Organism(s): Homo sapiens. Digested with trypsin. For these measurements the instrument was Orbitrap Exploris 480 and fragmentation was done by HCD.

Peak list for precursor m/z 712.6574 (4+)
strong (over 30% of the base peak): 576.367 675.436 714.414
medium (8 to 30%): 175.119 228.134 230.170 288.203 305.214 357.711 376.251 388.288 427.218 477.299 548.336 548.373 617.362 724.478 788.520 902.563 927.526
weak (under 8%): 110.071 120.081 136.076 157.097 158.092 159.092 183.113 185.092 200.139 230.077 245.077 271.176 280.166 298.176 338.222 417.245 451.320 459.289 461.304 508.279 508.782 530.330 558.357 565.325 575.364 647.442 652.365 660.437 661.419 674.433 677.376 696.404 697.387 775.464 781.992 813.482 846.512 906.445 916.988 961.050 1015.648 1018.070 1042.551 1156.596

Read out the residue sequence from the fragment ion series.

A neutral mass of 2846.600 Da follows from the precursor at m/z 712.6574 with charge 4+.

The y-ion series, read from the C-terminus, with a start of 19.018 (water plus a proton):
y1 175.119: +156.101 = R
y2 288.203: +113.084 = L/I
y3 417.245: +129.042 = E
y4 530.330: +113.085 = L/I
y5 617.362: +87.032 = S
y6 714.414: +97.052 = P
y7 813.482: +99.068 = V
y8 927.526: +114.044 = N
y9 1042.551: +115.025 = D
y10 1156.596: +114.045 = N
The last y ion falls 1691.01 short of MH+, which corresponds to unidentified residues

The b series goes from the N-terminus, and its starting value is a proton (1.007):
b1 376.251: +375.244 = A with the terminal +304.21
b2 477.299: +101.048 = T
b3 576.367: +99.068 = V
b4 675.436: +99.069 = V
b5 788.520: +113.084 = L/I
b6 902.563: +114.043 = N
b7 1015.648: +113.085 = L/I

The complement of y 1156.596 lies 676.37 from b 1015.648: unidentified residues

Sequence with mass gaps: [TMTpro]-ATVVLNL<676.37>NDNVPSLELR. I and L are not distinguished.

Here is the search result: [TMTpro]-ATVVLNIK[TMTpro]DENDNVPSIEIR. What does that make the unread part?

676.37: K[TMTpro]DE, 676.372 by calculation
Peptide mass: 2846.600 Da (calculated).

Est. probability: 99%
Annotated peaks: 175.119 -> y1+; 288.203 -> y2+; 417.245 -> y3+; 530.330 -> y4+; 617.362 -> y5+; 714.414 -> y6+; 357.711 -> y6++; 813.482 -> y7+; 927.526 -> y8+; 1042.551 -> y9+; 1156.596 -> y10+; 916.988 -> y13++; 376.251 -> b1+; 477.299 -> b2+; 576.367 -> b3+; 675.436 -> b4+; 788.520 -> b5+; 902.563 -> b6+; 1015.648 -> b7+; 724.478 -> b8++; 781.992 -> b9++; 846.512 -> b10++; 961.050 -> b12++; 1018.070 -> b13++; 158.092 -> y1-NH3+; 271.176 -> y2-NH3+; 696.404 -> y6-H2O+; 697.387 -> y6-NH3+; 459.289 -> b2-H2O+; 558.357 -> b3-H2O+; 548.373 -> a3+; 647.442 -> a4+; 157.097 -> int. PS-CO; 185.092 -> int. PS; 200.139 -> int. LN-CO; 228.134 -> int. LN; 230.077 -> int. ND; 245.077 -> int. DE; 280.166 -> int. PSI-H2O; 298.176 -> int. PSI; 427.218 -> int. PSIE; 548.336 -> int. K[TMTpro]D; 660.437 -> int. NIK[TMTpro]; 661.419 -> int. IK[TMTpro]D; 677.376 -> int. K[TMTpro]DE; 775.464 -> int. NIK[TMTpro]D; 305.214 -> intact tag